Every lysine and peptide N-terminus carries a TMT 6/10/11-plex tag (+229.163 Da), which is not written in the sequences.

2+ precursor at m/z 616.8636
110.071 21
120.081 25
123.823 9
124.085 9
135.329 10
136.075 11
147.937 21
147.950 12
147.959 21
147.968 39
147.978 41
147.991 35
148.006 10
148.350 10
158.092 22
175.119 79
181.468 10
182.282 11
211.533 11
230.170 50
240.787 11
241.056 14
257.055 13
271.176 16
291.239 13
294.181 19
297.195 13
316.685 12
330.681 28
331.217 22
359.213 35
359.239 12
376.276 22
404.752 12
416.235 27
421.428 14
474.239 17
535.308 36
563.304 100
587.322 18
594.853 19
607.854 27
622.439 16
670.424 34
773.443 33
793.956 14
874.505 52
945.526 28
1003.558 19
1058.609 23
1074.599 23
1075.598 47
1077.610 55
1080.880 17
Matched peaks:
* 120.081 = imm. F
* 158.092 = y1-NH3
* 175.119 = y1
* 230.170 = whole tag
* 271.176 = y2-NH3
* 331.217 = a1
* 359.213 = b1
* 359.239 = y3
* 416.235 = b2
* 535.308 = a3
* 563.304 = b3
* 607.854 = p-H2O++
* 670.424 = y6
* 773.443 = b5
* 874.505 = y8
* 945.526 = b7
* 1058.609 = b8
Best hit: EGFPITAIR (50%) / EGFPITALR (50%)

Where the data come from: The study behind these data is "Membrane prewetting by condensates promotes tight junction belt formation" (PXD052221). Species of origin: Canis lupus familiaris. Time-resolved APEX2 proximity proteomics of ZO-1 in MDCK-II cells after a calcium switch, to follow how tight junction composition changes during belt assembly. Samples are compared with the calcium-depleted state (time zero) using TMT10plex labelling. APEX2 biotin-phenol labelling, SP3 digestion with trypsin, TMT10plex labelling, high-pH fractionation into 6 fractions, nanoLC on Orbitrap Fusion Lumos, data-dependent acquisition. The sample: strain: MDCK-II. Digested with trypsin. Which instrument? Orbitrap Fusion Lumos.